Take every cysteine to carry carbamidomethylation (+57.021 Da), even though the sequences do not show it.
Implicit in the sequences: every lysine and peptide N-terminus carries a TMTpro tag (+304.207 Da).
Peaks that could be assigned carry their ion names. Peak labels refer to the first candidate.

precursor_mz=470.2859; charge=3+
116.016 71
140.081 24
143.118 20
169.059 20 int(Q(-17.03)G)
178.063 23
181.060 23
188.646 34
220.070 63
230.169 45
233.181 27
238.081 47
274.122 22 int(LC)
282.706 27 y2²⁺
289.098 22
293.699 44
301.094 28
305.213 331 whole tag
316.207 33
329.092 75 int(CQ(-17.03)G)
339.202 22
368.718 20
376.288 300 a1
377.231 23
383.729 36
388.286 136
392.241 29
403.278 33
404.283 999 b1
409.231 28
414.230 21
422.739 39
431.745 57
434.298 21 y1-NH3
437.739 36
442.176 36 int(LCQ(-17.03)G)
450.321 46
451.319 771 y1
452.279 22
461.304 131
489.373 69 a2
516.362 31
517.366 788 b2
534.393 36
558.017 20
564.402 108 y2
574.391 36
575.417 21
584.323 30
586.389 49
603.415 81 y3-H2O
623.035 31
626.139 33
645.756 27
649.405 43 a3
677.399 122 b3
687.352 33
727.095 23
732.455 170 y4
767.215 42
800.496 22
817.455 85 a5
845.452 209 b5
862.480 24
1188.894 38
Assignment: VLCQ(-17.03)GLK
Estimated probability: 0.60
Neutral mass: 1407.836 Da

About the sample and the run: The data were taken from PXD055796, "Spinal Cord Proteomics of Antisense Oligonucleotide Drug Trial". The sample was sourced from Homo sapiens. Recorded for this sample: run type: fraction series; material: spinal cord tissue; extract: high-pH reversed-phase peptide fraction; fraction: 24. Protein cleavage by trypsin. Measured on Orbitrap Astral (HCD).